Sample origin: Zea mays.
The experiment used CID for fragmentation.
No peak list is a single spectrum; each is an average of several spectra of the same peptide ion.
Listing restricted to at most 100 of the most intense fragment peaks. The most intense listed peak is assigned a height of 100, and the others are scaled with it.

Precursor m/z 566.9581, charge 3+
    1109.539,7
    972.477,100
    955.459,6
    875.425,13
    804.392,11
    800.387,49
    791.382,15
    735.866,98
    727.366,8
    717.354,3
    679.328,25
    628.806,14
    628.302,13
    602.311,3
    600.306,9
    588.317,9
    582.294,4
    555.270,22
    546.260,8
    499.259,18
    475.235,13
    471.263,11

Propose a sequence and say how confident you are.
1. VELTFHPASEIYHR, probability 99%

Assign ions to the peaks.
y3+ at 475.235; int. LTFH at 499.259; y9-H2O++ at 546.260; y9++ at 555.270; y4+ at 588.317; y10++ at 628.806; y11++ at 679.328; y5+ at 717.354; b6+ at 727.366; y12++ at 735.866; y13-H2O++ at 791.382; y13++ at 800.387; y6+ at 804.392; y7+ at 875.425; y8-NH3+ at 955.459; y8+ at 972.477; y9+ at 1109.539

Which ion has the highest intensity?
m/z 972.477 represents y8+, namely the last 8 residues (PASEIYHR), charge 1+.

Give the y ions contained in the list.
y3, y4, y5, y6, y7, y8, y9, y10, y11, y12 and y13.

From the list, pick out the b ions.
b6.